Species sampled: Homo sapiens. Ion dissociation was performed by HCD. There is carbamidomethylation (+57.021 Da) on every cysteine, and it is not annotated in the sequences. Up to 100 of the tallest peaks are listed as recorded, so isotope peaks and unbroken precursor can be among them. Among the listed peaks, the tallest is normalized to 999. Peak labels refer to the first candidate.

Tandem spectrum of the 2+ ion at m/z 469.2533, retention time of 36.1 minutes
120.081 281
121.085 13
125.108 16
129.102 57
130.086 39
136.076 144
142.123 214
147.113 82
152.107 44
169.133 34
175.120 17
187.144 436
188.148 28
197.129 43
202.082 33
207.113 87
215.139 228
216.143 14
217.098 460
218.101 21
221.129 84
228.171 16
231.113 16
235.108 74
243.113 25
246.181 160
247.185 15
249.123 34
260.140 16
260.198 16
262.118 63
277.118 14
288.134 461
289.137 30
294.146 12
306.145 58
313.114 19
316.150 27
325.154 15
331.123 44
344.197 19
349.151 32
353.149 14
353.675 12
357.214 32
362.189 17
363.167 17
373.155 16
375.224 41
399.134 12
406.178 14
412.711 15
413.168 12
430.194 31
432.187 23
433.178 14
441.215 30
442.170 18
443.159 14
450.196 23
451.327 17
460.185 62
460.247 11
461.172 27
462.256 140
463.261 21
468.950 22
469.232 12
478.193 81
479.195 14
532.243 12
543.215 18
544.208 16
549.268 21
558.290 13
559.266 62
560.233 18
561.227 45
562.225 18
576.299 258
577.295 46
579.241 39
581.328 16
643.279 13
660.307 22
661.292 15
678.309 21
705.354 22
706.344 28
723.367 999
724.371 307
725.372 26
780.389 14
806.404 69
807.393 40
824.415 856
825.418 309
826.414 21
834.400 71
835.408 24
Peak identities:
  147.113 y1
  246.181 y2
  375.224 y3
  462.256 y4
  576.299 y5
  723.367 y6
  362.189 y6++
  824.415 y7
  412.711 y7++
  215.139 b2
  129.102 y1-H2O
  130.086 y1-NH3
  228.171 y2-H2O
  357.214 y3-H2O
  558.290 y5-H2O
  705.354 y6-H2O
  706.344 y6-NH3
  353.675 y6-NH3++
  806.404 y7-H2O
  807.393 y7-NH3
  197.129 b2-H2O
  344.197 b3-H2O
  187.144 a2
  460.247 precursor-H2O++
  202.082 NS internal
  221.129 TF-CO internal
  231.113 TF-H2O internal
  249.123 TF internal
  262.118 FN internal
  313.114 NSE-H2O internal
  316.150 SEV internal
  331.123 NSE internal
  349.151 FNS internal
  363.167 TFN internal
  430.194 NSEV internal
  450.196 TFNS internal
  478.193 FNSE internal
  120.081 immonium F
  121.085 immonium F M+1
  188.148 a2 M+1
  216.143 b2 M+1
  247.185 y2 M+1
  463.261 y4 M+1
  479.195 FNSE internal M+1
  724.371 y6 M+1
  725.372 y6 M+2
  825.418 y7 M+1
  826.414 y7 M+2
Shortlist:
  ITFNSEVK | 99%
Calculated monoisotopic mass: 936.4916 Da
Matched intensity: 67%
Bonds covered: 7 of 7
Protein match: Chloride intracellular channel protein 4 (CLIC4, Q9Y696)
Residues: 78-85
Precursor neutral mass: 936.492 Da